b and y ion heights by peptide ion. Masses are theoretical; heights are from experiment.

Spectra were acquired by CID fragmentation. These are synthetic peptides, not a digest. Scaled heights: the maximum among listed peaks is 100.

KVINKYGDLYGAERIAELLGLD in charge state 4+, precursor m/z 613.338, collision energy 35
<195.136, 1> b5^3+
<228.152, 1> b4^2+
<228.171, 1> b2
<247.129, 7> y2
<249.490, 1> b6^3+
<292.200, 1> b5^2+
<304.150, 20> y3
<341.255, 2> b3
<402.242, 1> b7^2+
<417.234, 9> y4
<417.896, 2> b11^3+
<441.575, 1> b12^3+
<455.298, 1> b4
<459.756, 1> b8^2+
<484.589, 1> b13^3+
<500.295, 1> y9^2+
<516.298, 1> b9^2+
<530.318, 7> y5
<564.817, 1> y10^2+
<574.318, 4> b15^3+
<583.393, 1> b5
<597.830, 20> b10^2+
<597.997, 20> b16^3+
<626.340, 1> b11^2+
<641.011, 49> b17^3+
<659.361, 5> y6
<661.859, 1> b12^2+
<666.018, 1> y18^3+
<704.032, 1> y19^3+
<716.400, 100> b19^3+
<726.380, 4> b13^2+
<746.456, 1> b6
<803.477, 1> b7
<804.431, 2> b14^2+
<843.482, 1> y8
<852.944, 3> y16^2+
<860.973, 1> b15^2+
<896.491, 5> b16^2+
<918.504, 1> b8
<934.475, 1> y17^2+
<961.013, 18> b17^2+
<998.523, 1> y18^2+
<999.583, 1> y9
<1017.555, 41> b18^2+
<1031.588, 1> b9
<1055.544, 1> y19^2+
<1102.607, 59> b20^2+
<1128.626, 1> y10
<1194.652, 1> b10
<1251.673, 1> b11

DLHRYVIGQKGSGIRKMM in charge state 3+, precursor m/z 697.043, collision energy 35
<229.118, 1> b2
<261.643, 1> b4^2+
<281.099, 2> y2
<283.151, 1> y4^2+
<343.174, 3> b5^2+
<366.177, 5> b3
<368.204, 1> y6^2+
<392.709, 7> b6^2+
<409.194, 3> y3
<411.720, 1> y7^2+
<440.231, 12> y8^2+
<449.251, 8> b7^2+
<477.761, 5> b8^2+
<504.278, 11> y9^2+
<522.278, 7> b4
<541.791, 13> b9^2+
<565.295, 7> y4
<568.307, 4> y10^2+
<596.818, 34> y11^2+
<605.838, 10> b10^2+
<634.349, 15> b11^2+
<653.360, 62> y12^2+
<677.865, 3> b12^2+
<678.379, 10> y5
<685.342, 13> b5
<706.376, 1> b13^2+
<735.400, 13> y6
<762.918, 3> b14^2+
<784.410, 31> b6
<784.426, 31> y14^2+
<822.432, 21> y7
<840.968, 12> b15^2+
<862.477, 14> y15^2+
<879.454, 100> y8
<897.494, 36> b7
<905.016, 8> b16^2+
<931.006, 7> y16^2+
<954.516, 12> b8
<970.536, 4> b17^2+
<987.548, 1> y17^2+
<1007.549, 16> y9
<1082.574, 24> b9
<1135.607, 1> y10
<1192.629, 5> y11
<1210.669, 6> b10
<1267.691, 1> b11
<1305.713, 1> y12
<1567.845, 1> y14

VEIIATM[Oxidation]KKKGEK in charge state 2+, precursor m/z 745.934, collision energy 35
<229.118, 11> b2
<333.177, 24> y3
<342.202, 22> b3
<359.235, 1> y6^2+
<451.754, 1> b8^2+
<455.286, 6> b4
<461.272, 20> y4
<518.795, 4> y9^2+
<526.324, 11> b5
<575.337, 26> y10^2+
<579.849, 10> b10^2+
<589.367, 25> y5
<627.371, 3> b6
<631.879, 66> y11^2+
<672.881, 100> b12^2+
<696.400, 17> y12^2+
<717.462, 3> y6
<774.407, 6> b7
<864.497, 3> y7
<902.502, 12> b8
<965.545, 29> y8
<1030.597, 19> b9
<1036.582, 33> y9
<1149.666, 12> y10
<1158.692, 20> b10
<1215.713, 1> b11
<1262.750, 2> y11
<1344.755, 2> b12

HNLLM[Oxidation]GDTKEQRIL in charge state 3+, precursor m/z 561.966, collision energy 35
<183.100, 1> b3^2+
<201.147, 1> y3^2+
<239.642, 1> b4^2+
<245.186, 1> y2
<252.109, 11> b2
<265.176, 1> y4^2+
<313.160, 3> b5^2+
<329.698, 1> y5^2+
<365.193, 6> b3
<393.745, 7> y6^2+
<399.184, 1> b7^2+
<401.287, 4> y3
<444.269, 100> y7^2+
<449.708, 3> b8^2+
<478.277, 10> b4
<501.783, 2> y8^2+
<529.346, 46> y4
<530.293, 14> y9^2+
<578.277, 5> b10^2+
<603.811, 9> y10^2+
<625.313, 6> b5
<642.306, 1> b11^2+
<658.388, 48> y5
<660.353, 16> y11^2+
<682.334, 2> b6
<716.895, 50> y12^2+
<720.357, 4> b12^2+
<773.917, 87> y13^2+
<776.899, 2> b13^2+
<786.483, 6> y6
<797.361, 49> b7
<887.531, 5> y7
<898.409, 6> b8
<1002.558, 1> y8
<1026.504, 1> b9
<1059.579, 3> y9
<1155.546, 1> b10
<1206.615, 1> y10
<1319.699, 1> y11

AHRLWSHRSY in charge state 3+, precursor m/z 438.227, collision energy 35
<182.081, 18> y1
<183.106, 5> b3^2+
<209.103, 25> b2
<213.111, 4> y3^2+
<239.648, 4> b4^2+
<269.113, 6> y2
<281.640, 24> y4^2+
<325.156, 20> y5^2+
<332.688, 34> b5^2+
<365.204, 13> b3
<376.204, 24> b6^2+
<425.214, 24> y3
<474.738, 5> y7^2+
<478.288, 13> b4
<522.784, 8> b8^2+
<552.789, 100> y8^2+
<562.273, 38> y4
<566.300, 11> b9^2+
<621.318, 51> y9^2+
<649.305, 58> y5
<664.368, 9> b5
<751.400, 3> b6
<835.385, 5> y6
<888.459, 1> b7
<948.469, 1> y7

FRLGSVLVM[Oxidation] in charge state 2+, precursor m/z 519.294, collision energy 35
<166.053, 35> y1
<265.122, 39> y2
<281.161, 1> b5^2+
<304.177, 7> b2
<330.695, 1> b6^2+
<378.206, 19> y3
<387.237, 4> b7^2+
<417.261, 2> b3
<436.771, 9> b8^2+
<445.760, 1> y8^2+
<474.282, 3> b4
<477.274, 4> y4
<561.314, 4> b5
<564.306, 1> y5
<621.328, 1> y6
<660.383, 27> b6
<734.412, 9> y7
<773.467, 60> b7
<872.535, 100> b8
<890.513, 1> y8

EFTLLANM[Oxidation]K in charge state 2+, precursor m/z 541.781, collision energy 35
<240.118, 1> y4^2+
<277.118, 5> b2
<294.148, 3> y2
<296.660, 1> y5^2+
<353.202, 1> y6^2+
<378.166, 3> b3
<403.726, 10> y7^2+
<408.191, 48> y3
<477.260, 1> y8^2+
<479.228, 100> y4
<491.250, 6> b4
<592.312, 57> y5
<604.334, 11> b5
<675.371, 13> b6
<705.396, 14> y6
<789.414, 1> b7
<806.444, 18> y7
<936.450, 1> b8
<953.512, 1> y8

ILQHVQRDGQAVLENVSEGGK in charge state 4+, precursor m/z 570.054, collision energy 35
<195.603, 1> y4^2+
<204.134, 1> y2
<227.175, 2> b2
<239.119, 1> y5^2+
<261.156, 4> y3
<288.653, 2> y6^2+
<292.512, 1> b7^3+
<296.184, 1> b5^2+
<345.674, 6> y7^2+
<355.234, 1> b3
<360.214, 1> b6^2+
<390.198, 5> y4
<392.548, 2> b10^3+
<410.196, 4> y8^2+
<416.227, 10> b11^3+
<438.264, 1> b7^2+
<449.249, 37> b12^3+
<466.738, 11> y9^2+
<477.230, 68> y5
<486.944, 18> b13^3+
<492.293, 2> b4
<495.778, 2> b8^2+
<516.272, 2> y10^2+
<524.288, 3> b9^2+
<562.952, 2> y16^3+
<567.973, 1> b15^3+
<576.299, 7> y6
<588.318, 5> b10^2+
<595.974, 2> y17^3+
<600.995, 37> b16^3+
<623.836, 32> b11^2+
<641.661, 1> y18^3+
<644.331, 1> y13^2+
<673.370, 100> b12^2+
<684.347, 6> y19^3+
<690.342, 24> y7
<719.420, 1> b6
<729.912, 40> b13^2+
<794.434, 23> b14^2+
<819.384, 15> y8
<843.924, 1> y16^2+
<851.455, 60> b15^2+
<875.521, 1> b7
<893.458, 1> y17^2+
<900.989, 4> b16^2+
<932.468, 11> y9
<944.505, 1> b17^2+
<990.548, 1> b8
<1031.537, 1> y10
<1047.569, 1> b9
<1175.628, 1> b10
<1246.665, 1> b11
<1345.734, 1> b12

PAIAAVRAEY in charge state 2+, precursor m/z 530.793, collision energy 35
<169.097, 27> b2
<182.081, 7> y1
<282.181, 33> b3
<311.124, 8> y2
<319.169, 1> y5^2+
<340.216, 2> b7^2+
<353.218, 25> b4
<375.735, 2> b8^2+
<382.161, 3> y3
<424.255, 23> b5
<440.256, 67> b9^2+
<446.748, 4> y8^2+
<482.267, 1> y9^2+
<523.324, 6> b6
<538.262, 21> y4
<637.330, 49> y5
<679.425, 10> b7
<708.367, 74> y6
<750.462, 8> b8
<779.405, 100> y7
<879.505, 25> b9
<892.489, 70> y8
<963.526, 13> y9

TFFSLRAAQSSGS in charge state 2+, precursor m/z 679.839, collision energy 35
<249.123, 5> b2
<250.103, 3> y3
<337.135, 16> y4
<382.188, 1> y8^2+
<396.192, 5> b3
<412.227, 1> b7^2+
<465.194, 22> y5
<482.246, 2> y10^2+
<483.224, 3> b4
<511.775, 7> b9^2+
<536.231, 10> y6
<555.291, 30> b10^2+
<555.781, 30> y11^2+
<596.308, 7> b5
<598.807, 25> b11^2+
<607.268, 9> y7
<627.317, 100> b12^2+
<629.315, 3> y12^2+
<752.409, 18> b6
<763.369, 14> y8
<823.446, 14> b7
<876.453, 7> y9
<894.483, 56> b8
<963.485, 12> y10
<1022.542, 79> b9
<1109.574, 17> b10
<1110.554, 24> y11
<1196.606, 5> b11
<1253.627, 5> b12
<1257.622, 1> y12

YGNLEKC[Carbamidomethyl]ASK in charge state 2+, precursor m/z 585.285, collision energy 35
<221.092, 11> b2
<234.145, 17> y2
<297.157, 1> y5^2+
<305.182, 11> y3
<335.135, 46> b3
<353.182, 1> b6^2+
<361.679, 2> y6^2+
<418.221, 7> y7^2+
<433.197, 1> b7^2+
<448.219, 16> b4
<465.213, 52> y4
<475.242, 76> y8^2+
<503.753, 95> y9^2+
<512.232, 5> b9^2+
<577.262, 33> b5
<593.308, 49> y5
<705.357, 12> b6
<722.350, 100> y6
<835.434, 45> y7
<865.387, 8> b7
<936.424, 32> b8
<949.477, 12> y8
<1006.499, 14> y9
<1023.456, 38> b9

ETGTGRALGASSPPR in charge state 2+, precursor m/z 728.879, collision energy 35
<231.098, 1> b2
<272.172, 2> y2
<288.119, 3> b3
<336.177, 1> y7^2+
<337.167, 2> b7^2+
<369.224, 21> y3
<389.167, 4> b4
<422.220, 5> b9^2+
<428.238, 3> y9^2+
<446.188, 1> b5
<456.257, 10> y4
<501.254, 2> b11^2+
<506.288, 4> y10^2+
<543.289, 11> y5
<585.323, 23> y12^2+
<593.297, 6> b13^2+
<602.289, 15> b6
<613.834, 10> y13^2+
<614.326, 19> y6
<641.823, 10> b14^2+
<664.357, 100> y14^2+
<671.347, 41> y7
<673.326, 20> b7
<784.431, 23> y8
<786.410, 12> b8
<843.432, 3> b9
<855.468, 39> y9
<914.469, 6> b10
<1001.501, 5> b11
<1011.569, 5> y10
<1068.591, 2> y11
<1088.533, 27> b12
<1169.639, 3> y12
<1185.586, 2> b13
<1226.660, 2> y13
<1282.639, 5> b14
<1327.708, 3> y14

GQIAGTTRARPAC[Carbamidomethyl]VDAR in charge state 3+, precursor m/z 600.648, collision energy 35
<175.119, 2> y1
<181.095, 1> y3^2+
<186.087, 4> b2
<246.156, 100> y2
<299.171, 2> b3
<310.645, 1> y5^2+
<346.163, 1> y6^2+
<361.183, 1> y3
<370.208, 1> b4
<393.217, 1> b8^2+
<394.690, 1> y7^2+
<427.230, 1> b5
<460.251, 1> y4
<472.740, 2> y8^2+
<506.786, 15> b10^2+
<508.259, 2> y9^2+
<528.278, 3> b6
<555.312, 3> b11^2+
<586.309, 13> y10^2+
<620.282, 2> y5
<629.325, 1> b7
<636.833, 1> y11^2+
<670.846, 1> b13^2+
<687.357, 1> y12^2+
<691.319, 1> y6
<715.868, 4> y13^2+
<720.380, 2> b14^2+
<751.386, 5> y14^2+
<785.426, 3> b8
<788.372, 10> y7
<807.928, 3> y15^2+
<813.412, 6> b16^2+
<856.464, 8> b9
<944.473, 1> y8
<1012.565, 2> b10
<1015.510, 1> y9
<1109.617, 1> b11
<1171.611, 1> y10
<1272.659, 1> y11
<1430.728, 1> y13

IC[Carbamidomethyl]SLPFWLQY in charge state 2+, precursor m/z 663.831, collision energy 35
<274.122, 3> b2
<310.140, 9> y2
<361.154, 7> b3
<423.224, 36> y3
<474.238, 41> b4
<571.291, 7> b5
<609.303, 22> y4
<718.359, 22> b6
<756.372, 5> y5
<853.424, 100> y6
<904.439, 69> b7
<966.508, 3> y7
<1017.523, 13> b8
<1053.540, 4> y8
<1145.581, 19> b9
<1213.571, 1> y9